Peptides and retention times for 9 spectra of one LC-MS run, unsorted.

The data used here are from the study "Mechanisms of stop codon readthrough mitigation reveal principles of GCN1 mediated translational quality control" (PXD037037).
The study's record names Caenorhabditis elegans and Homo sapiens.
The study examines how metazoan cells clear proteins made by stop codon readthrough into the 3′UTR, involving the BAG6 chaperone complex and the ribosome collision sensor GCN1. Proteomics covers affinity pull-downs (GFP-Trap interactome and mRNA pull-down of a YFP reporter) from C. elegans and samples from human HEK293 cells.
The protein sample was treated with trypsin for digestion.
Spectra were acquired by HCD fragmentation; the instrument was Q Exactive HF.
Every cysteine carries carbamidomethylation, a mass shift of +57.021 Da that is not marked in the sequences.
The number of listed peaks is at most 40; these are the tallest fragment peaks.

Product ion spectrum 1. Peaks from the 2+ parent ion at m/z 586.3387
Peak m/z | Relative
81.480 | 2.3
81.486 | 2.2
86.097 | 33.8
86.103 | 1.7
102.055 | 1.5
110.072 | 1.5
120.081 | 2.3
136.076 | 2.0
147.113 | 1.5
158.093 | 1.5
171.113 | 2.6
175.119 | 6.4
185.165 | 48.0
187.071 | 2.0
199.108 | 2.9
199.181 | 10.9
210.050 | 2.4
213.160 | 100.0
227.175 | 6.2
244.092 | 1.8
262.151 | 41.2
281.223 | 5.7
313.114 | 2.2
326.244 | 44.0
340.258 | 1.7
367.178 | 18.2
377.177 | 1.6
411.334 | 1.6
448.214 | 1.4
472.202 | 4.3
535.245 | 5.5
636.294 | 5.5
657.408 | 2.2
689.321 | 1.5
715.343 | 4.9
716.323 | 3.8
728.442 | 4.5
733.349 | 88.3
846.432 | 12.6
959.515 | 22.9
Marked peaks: 86.097 imm L/I, 158.093 y1-NH3, 171.113 int PT-CO, 175.119 y1, 185.165 a2, 187.071 int AD, 199.108 int PT, 199.181 int LL-CO, 213.160 b2, 227.175 int LL, 262.151 y2, 326.244 b3, 367.178 y7++, 377.177 y3, 448.214 y4, 472.202 int PTSAD, 535.245 y5, 636.294 y6, 715.343 y7-H2O, 716.323 y7-NH3, 733.349 y7, 846.432 y8, 959.515 y9
Rank 1: LVLLPTSADSR
Confidence in the match: 99%
tR = 98.3 min

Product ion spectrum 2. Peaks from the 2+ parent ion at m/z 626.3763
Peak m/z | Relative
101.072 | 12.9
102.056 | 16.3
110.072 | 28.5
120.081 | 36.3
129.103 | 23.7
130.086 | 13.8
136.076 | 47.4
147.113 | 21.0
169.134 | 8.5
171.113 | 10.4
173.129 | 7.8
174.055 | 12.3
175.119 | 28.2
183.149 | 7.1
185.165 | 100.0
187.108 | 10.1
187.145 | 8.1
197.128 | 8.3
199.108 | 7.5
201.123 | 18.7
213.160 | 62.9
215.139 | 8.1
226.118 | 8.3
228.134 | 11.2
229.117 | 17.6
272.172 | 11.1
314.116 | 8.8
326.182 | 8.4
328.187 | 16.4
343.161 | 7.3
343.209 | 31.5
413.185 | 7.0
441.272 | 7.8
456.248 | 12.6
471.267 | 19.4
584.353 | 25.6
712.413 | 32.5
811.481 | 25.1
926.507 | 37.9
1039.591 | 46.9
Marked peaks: 101.072 imm Q, 175.119 y1, 185.165 a2, 201.123 int LD-CO, 213.160 b2, 226.118 int QP, 228.134 int VQ, 229.117 int LD, 326.182 y3-NH3, 328.187 int VLD, 343.161 int DVQ, 343.209 y3, 441.272 b4, 456.248 int LDVQ, 471.267 y4, 584.353 y5, 712.413 y6, 811.481 y7, 926.507 y8, 1039.591 y9
Rank 1: LVLDVQIQPAR
Confidence in the match: 99%
tR = 114.0 min

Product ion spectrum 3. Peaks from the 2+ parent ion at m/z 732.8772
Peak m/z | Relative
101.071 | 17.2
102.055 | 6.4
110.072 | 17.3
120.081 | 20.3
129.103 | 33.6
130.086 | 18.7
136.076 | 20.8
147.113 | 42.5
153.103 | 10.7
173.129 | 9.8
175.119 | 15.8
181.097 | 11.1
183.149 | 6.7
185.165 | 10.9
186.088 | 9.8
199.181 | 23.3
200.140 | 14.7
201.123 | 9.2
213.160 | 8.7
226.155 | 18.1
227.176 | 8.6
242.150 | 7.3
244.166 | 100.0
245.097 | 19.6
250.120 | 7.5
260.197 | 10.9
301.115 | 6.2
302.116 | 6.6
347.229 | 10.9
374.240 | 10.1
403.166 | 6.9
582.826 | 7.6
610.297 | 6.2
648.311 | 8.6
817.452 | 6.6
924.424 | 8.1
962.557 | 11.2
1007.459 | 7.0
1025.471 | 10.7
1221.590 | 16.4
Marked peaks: 101.071 imm Q, 102.055 imm E, 110.072 imm H, 120.081 imm F, 129.103 y1-H2O, 130.086 y1-NH3, 147.113 y1, 186.088 b2, 226.155 y2-H2O, 244.166 y2, 301.115 b3, 582.826 y10++, 648.311 b6, 817.452 y7, 924.424 b8, 1007.459 b9-H2O, 1025.471 b9, 1221.590 b11
Rank 1: GQDPLHFETPVPK
Confidence in the match: 99%
tR = 92.4 min

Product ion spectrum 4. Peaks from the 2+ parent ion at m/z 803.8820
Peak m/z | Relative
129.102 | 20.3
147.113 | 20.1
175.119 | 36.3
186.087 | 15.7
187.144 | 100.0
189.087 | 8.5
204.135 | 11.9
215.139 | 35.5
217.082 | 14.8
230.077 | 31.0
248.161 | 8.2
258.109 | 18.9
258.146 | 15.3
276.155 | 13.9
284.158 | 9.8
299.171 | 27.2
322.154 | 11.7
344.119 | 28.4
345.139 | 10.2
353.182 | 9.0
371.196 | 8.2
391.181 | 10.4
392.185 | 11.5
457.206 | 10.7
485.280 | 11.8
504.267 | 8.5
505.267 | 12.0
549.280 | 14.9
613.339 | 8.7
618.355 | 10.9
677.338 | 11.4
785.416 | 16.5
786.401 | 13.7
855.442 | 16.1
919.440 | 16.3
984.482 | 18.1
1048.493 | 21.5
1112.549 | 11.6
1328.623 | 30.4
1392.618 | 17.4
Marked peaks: 175.119 y1, 187.144 a2, 215.139 b2, 284.158 b3-H2O, 322.154 y2, 345.139 int SEQ, 485.280 y4-CH4SO, 549.280 y4, 613.339 y5-CH4SO, 677.338 y5, 855.442 y7-CH4SO, 919.440 y7, 984.482 y8-CH4SO, 1048.493 y8, 1112.549 y9-CH4SO, 1328.623 y11-CH4SO, 1392.618 y11
Rank 1: TISEQENQQNLM[Oxidation]R
Confidence in the match: 99%
tR = 36.4 min

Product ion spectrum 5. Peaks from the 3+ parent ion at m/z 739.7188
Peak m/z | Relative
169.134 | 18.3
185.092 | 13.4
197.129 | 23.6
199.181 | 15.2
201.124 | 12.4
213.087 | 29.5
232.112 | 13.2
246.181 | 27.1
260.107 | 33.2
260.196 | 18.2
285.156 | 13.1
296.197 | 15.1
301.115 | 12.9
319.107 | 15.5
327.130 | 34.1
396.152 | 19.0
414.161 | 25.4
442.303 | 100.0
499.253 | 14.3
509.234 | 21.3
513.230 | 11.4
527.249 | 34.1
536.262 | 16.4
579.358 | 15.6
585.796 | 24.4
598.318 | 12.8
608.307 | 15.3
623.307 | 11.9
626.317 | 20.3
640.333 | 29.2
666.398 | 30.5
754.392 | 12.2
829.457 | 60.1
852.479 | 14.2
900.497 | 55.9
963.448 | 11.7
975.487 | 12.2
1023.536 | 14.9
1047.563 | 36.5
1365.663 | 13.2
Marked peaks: 169.134 a2, 185.092 int PD-CO, 197.129 b2, 201.124 int SI, 213.087 int PD, 246.181 y2, 285.156 int IGN, 296.197 int PVV, 319.107 int GNM[Oxidation], 327.130 int PDN, 414.161 int PDNS, 442.303 y4, 513.230 b5, 527.249 int PDNSI, 579.358 y5, 598.318 a6, 608.307 b6-H2O, 626.317 b6, 640.333 int PDNSII, 666.398 y6, 829.457 y7, 852.479 b8, 900.497 y8, 1047.563 y9, 1365.663 y12
Rank 1: VPDNSIIIGNM[Oxidation]FAYSHPVVK
Confidence in the match: 99%
tR = 120.8 min

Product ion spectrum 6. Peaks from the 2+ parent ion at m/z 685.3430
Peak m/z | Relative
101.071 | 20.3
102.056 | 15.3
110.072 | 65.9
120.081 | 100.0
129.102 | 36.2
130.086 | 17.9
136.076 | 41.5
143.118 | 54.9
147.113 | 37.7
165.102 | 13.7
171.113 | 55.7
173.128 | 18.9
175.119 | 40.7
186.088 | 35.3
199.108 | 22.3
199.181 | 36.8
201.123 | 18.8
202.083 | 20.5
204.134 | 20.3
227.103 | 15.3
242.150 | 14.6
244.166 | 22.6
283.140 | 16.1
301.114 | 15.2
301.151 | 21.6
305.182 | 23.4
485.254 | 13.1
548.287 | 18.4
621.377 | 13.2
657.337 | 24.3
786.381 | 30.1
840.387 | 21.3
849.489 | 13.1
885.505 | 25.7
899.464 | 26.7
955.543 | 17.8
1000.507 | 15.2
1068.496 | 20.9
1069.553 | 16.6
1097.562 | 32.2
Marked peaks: 102.056 imm E, 120.081 imm F, 136.076 imm Y, 175.119 y1, 657.337 y5, 786.381 y6, 899.464 y7, 1000.507 y8, 1097.562 y9
Rank 1: ASNPTLEAYFTR
Confidence in the match: 98%
tR = 105.3 min

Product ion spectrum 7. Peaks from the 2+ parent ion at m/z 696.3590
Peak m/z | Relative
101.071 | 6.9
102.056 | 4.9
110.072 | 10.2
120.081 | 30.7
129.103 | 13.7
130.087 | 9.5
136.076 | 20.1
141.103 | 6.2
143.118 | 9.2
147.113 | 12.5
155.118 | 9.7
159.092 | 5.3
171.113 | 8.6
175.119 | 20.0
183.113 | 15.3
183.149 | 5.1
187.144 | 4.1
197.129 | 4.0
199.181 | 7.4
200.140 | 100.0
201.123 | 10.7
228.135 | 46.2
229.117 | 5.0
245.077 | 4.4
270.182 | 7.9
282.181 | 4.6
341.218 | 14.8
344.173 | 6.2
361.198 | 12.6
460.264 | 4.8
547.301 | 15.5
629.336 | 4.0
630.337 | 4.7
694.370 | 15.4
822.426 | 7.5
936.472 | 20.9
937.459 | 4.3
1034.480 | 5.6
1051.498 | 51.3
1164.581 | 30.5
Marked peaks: 101.071 imm Q, 120.081 imm F, 159.092 imm W, 175.119 y1, 200.140 a2, 201.123 int ID-CO, 228.135 b2, 229.117 int ID, 341.218 b3, 344.173 y2-NH3, 361.198 y2, 460.264 y3, 547.301 y4, 630.337 y10-H2O++, 694.370 y5, 822.426 y6, 936.472 y7, 1051.498 y8, 1164.581 y9
Rank 1: NLIDNQFSVWR
Confidence in the match: 99%
tR = 133.8 min

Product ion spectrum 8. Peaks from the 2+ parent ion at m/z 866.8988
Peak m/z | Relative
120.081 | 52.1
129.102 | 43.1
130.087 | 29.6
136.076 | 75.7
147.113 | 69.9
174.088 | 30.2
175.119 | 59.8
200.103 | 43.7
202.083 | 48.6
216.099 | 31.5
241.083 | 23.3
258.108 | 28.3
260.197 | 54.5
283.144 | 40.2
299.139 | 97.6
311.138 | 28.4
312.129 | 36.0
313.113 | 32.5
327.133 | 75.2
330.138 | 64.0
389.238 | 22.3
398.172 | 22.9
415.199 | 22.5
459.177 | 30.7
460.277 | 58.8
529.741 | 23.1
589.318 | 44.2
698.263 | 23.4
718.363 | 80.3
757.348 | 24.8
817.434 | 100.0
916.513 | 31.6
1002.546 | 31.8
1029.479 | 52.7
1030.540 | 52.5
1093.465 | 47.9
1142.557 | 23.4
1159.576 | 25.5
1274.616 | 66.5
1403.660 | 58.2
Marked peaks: 129.102 y1-H2O, 130.087 y1-NH3, 147.113 y1, 174.088 a2, 202.083 b2, 216.099 int SQ, 258.108 int QE, 260.197 y2, 312.129 b3-H2O, 313.113 b3-NH3, 330.138 b3, 389.238 y3, 459.177 b4, 460.277 y4, 589.318 y5, 718.363 y6, 757.348 y13-H2O++, 817.434 y7, 916.513 y8, 1030.540 y9, 1142.557 y10-NH3, 1159.576 y10, 1274.616 y11, 1403.660 y12
Rank 1: NSQEDENVVEEAELK
Confidence in the match: 99%
tR = 78.8 min

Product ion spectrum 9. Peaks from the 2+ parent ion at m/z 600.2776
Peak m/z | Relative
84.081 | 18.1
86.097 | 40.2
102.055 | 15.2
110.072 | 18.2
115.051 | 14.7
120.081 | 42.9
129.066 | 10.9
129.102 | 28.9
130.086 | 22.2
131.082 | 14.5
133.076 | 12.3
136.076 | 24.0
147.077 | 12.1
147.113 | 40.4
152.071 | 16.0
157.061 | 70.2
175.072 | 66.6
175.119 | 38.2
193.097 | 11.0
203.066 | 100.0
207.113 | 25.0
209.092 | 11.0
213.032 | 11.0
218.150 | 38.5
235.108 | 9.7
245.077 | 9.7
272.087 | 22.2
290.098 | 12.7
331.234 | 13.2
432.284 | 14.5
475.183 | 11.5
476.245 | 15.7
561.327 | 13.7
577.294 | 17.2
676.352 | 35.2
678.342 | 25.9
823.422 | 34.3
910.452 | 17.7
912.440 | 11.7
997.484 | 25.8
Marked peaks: 84.081 imm K-NH3, 86.097 imm L/I, 102.055 imm E, 120.081 imm F, 129.102 y1-H2O, 130.086 y1-NH3, 147.113 y1, 175.072 a2, 203.066 b2, 207.113 int SF-CO, 218.150 y2, 235.108 int SF, 245.077 int DE, 272.087 b3-H2O, 290.098 b3, 331.234 y3, 432.284 y4, 561.327 y5, 676.352 y6, 823.422 y7, 910.452 y8, 997.484 y9
Rank 1: SDSSFDETIAK
Confidence in the match: 99%
tR = 55.7 min